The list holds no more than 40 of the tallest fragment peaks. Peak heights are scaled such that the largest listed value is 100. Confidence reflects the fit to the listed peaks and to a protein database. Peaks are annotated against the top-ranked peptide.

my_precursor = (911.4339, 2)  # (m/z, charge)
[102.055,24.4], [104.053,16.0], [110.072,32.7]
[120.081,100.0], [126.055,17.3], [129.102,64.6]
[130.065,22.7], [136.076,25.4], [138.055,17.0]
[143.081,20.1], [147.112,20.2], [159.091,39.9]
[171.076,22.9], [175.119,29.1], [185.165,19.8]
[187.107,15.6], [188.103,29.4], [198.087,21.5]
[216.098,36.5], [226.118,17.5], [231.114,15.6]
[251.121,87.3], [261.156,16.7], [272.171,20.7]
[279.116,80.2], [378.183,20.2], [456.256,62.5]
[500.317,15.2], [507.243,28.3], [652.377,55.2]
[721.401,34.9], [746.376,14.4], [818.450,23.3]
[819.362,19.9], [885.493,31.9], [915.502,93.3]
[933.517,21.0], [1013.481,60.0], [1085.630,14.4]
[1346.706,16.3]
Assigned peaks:
immonium F: 120.081
y9-H3PO4: 915.502
a2: 251.121
b2: 279.116
y4: 456.256
y9: 1013.481
y6: 652.377
y7-H3PO4: 721.401
y1: 175.119
y9^2: 507.243
y8-H3PO4: 818.450
y2: 272.171
b3: 378.183
y14-H3PO4: 1346.706
immonium M: 104.053
int(VS): 187.107
Rank 1: MFVSSSGLPPS(ph)PVPSPR
Probability: 99%
Formula: C78H125N20O26PS
Theoretical neutral mass: 1820.8532 Da
Mass error: +0.0 ppm
Explained intensity: 56%
Cleavages seen: 7 of 16
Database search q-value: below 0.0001
From protein: PABIR family member 2 (PABIR2, Q7Z309)
Taxon: Homo sapiens

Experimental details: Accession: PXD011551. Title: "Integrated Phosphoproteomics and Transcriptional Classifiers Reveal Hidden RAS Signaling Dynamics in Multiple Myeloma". The sample was sourced from Homo sapiens. Digest: trypsin. Fragmentation: HCD; instrument: Q Exactive Plus.